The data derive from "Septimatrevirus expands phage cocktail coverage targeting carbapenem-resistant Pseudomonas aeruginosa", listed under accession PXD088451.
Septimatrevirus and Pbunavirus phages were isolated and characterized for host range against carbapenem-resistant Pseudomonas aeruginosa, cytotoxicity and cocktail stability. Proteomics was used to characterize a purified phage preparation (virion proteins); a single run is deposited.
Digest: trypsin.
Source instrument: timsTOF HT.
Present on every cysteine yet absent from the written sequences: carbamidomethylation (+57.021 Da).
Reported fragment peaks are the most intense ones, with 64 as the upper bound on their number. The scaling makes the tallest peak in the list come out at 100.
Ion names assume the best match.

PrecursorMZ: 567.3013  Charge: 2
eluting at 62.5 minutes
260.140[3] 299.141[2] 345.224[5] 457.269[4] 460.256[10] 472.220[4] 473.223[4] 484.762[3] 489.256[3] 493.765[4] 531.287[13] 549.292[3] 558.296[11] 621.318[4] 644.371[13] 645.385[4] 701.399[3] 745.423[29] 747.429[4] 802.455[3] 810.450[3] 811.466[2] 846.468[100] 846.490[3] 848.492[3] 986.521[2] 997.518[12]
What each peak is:
345.224 y3 +AVR
460.256 y4 +D
531.287 y5 +A
644.371 y6 +L
745.423 y7 +T
846.468 y8 +T
472.220 b4-H2O
260.140 a2
558.296 prec-H2O 2+
Candidates:
1. TWTTLADAVR - confident
Molecular formula: C50H80N14O16 | Monoisotopic mass: 1132.5877 Da | Precursor error: +0.3 ppm | Bond coverage: 6 of 9 | Source protein: DNA helicase (A0A6M4BCY3) | Location: 43-52 | Observed mass: 1132.588 Da | Residues whose order the peaks leave open: T1-W2, A8-R10